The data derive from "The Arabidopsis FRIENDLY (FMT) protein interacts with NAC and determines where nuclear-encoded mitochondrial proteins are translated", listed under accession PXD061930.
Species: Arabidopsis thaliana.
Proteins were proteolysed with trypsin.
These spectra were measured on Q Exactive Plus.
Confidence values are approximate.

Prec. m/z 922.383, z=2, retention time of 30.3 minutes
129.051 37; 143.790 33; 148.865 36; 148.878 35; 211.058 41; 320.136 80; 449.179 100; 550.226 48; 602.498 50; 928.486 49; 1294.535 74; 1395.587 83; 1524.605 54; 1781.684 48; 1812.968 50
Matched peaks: {"y12": 1294.535, "y13": 1395.587, "b3": 320.136, "b4": 449.179, "b5": 550.226}
Sequence: [Gln->pyro-Glu]-QAHETSEDDTQSSNSPK (confidence 0.60) / something else (confidence 0.40)
Neutral mass: 1842.751 Da